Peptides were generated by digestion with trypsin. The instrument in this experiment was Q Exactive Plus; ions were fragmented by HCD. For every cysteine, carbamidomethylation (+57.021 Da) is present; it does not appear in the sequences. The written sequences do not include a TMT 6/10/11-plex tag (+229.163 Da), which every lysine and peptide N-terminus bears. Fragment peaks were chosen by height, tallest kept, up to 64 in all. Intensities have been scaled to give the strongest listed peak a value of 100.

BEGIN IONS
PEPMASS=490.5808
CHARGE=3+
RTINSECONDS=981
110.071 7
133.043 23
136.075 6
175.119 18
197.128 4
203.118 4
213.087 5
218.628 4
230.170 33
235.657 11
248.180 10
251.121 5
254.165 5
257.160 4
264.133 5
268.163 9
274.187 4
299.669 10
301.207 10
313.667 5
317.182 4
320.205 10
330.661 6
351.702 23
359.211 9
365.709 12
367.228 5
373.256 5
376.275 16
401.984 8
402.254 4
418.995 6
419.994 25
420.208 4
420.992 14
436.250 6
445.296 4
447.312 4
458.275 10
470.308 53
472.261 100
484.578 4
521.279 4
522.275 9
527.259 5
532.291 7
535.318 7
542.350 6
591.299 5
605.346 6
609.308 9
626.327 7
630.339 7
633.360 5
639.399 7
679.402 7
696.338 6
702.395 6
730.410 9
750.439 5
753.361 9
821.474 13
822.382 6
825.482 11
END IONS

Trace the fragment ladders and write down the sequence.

Taking the precursor at m/z 490.5808 with its charge of 3+, we get a neutral mass of 1468.721 Da.

The y series goes from the C-terminus, and its starting value is water plus a proton (19.018):
y1 175.119: +156.101 = R
y2 274.187: +99.068 = V
y3 373.256: +99.069 = V
y4 470.308: +97.052 = P
y5 630.339: +160.031 = C(+57.02)
Final y -> MH+: 839.39 = residues left unassigned

b ions in order from the N-terminus, measured from a proton (1.007):
b1 359.211: +358.204 = E with the terminal +229.16
b2 522.275: +163.064 = Y
b3 609.308: +87.033 = S
b4 696.338: +87.030 = S
b5 753.361: +57.023 = G

Across the two ladders, b 753.361 to the complement of y 630.339: 87.04 = S

With a calculated mass of 1468.718 Da, EYSSGSCPVVR is the matched peptide.

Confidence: secure
Peaks accounted for:
* 133.043 = Imm-C(cam)
* 136.075 = Imm-Y
* 175.119 = y1
* 230.170 = whole tag
* 235.657 = y4^2
* 257.160 = y2-NH3
* 274.187 = y2
* 359.211 = b1
* 373.256 = y3
* 470.308 = y4
* 484.578 = prec-H2O^3
* 522.275 = b2
* 591.299 = b3-H2O
* 609.308 = b3
* 630.339 = y5
* 696.338 = b4
* 753.361 = b5
* 822.382 = b6-H2O